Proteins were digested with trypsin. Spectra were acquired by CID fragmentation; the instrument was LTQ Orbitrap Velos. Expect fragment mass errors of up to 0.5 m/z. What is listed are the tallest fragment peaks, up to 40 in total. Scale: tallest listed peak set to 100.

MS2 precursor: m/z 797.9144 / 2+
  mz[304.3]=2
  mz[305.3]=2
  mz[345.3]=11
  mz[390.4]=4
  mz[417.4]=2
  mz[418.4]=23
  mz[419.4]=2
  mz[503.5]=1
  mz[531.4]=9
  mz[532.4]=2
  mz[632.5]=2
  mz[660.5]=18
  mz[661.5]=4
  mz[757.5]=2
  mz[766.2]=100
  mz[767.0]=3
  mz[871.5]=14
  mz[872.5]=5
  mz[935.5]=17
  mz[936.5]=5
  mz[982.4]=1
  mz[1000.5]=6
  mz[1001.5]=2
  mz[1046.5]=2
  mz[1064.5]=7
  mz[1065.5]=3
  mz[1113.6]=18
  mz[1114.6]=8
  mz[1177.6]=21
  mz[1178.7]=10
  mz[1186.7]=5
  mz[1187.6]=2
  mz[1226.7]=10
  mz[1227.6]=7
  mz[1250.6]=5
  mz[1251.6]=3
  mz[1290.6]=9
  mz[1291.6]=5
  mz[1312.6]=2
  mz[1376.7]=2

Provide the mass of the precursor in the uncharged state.
(m/z − 1.00728) × 2 = 1593.814 Da.

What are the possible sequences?
(+304.21)-IIEPM(+15.99)AC(+57.02)DGLR
Probability correct: 99%
Competing matches: nothing close

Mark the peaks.
ion	m/z
y3	345.3
a1	390.4
b1	418.4
b1 isotope	419.4
a2	503.5
b2	531.4
b2 isotope	532.4
a3	632.5
b3	660.5
b3 isotope	661.5
b4	757.5
y8	935.5
y8 isotope	936.5
y9-H2O	1046.5
y9	1064.5
y9 isotope	1065.5
y10	1177.6
y10 isotope	1178.7
b8	1250.6
b8 isotope	1251.6
b9-NH3	1290.6
b9-NH3 isotope	1291.6

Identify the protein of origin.
Plasma membrane calcium-transporting ATPase 3 (Atp2b3, Q64568, Rattus norvegicus), residues 634 to 644.

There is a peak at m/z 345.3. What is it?
At m/z 345.3: y3, corresponding to the last 3 residues (GLR), charge 1+.